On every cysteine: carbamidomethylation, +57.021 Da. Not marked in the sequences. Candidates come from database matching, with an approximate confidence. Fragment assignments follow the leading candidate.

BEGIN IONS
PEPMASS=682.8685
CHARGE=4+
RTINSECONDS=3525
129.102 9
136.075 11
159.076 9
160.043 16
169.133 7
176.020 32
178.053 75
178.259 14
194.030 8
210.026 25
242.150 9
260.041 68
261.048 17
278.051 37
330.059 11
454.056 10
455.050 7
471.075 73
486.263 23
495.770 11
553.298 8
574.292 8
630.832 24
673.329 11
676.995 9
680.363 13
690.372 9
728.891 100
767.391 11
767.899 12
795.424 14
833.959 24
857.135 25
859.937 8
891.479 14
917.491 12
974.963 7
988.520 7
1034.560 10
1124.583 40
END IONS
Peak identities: y10++ 574.292, y11++ 630.832, y12++ 680.363, y13++ 728.891, y13+++ 486.263, y15++ 833.959, y16++ 891.479, y19++ 1034.560, y24+++ 857.135, b2+ 159.076
Potential peptides:
  GTSSTILSAKDPLPVIASREEVEATR as its M+1 isotope [90%]
PTMs: none
Molecular formula: C116H199N33O42
Intensity explained: 30%
Bonds covered: 8 of 25
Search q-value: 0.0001
Protein: Large ribosomal subunit protein mL37 (Mrpl37, Q921S7)
Position in protein: 224-249
Species: Mus musculus
Precursor neutral mass: 2727.445 Da (M+1 peak)

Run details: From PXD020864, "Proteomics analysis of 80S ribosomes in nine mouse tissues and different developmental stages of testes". The sample analysed here came from Mus musculus. Proteolysis: trypsin. The measurements used Orbitrap Fusion Lumos as the mass spectrometer and HCD for fragmentation.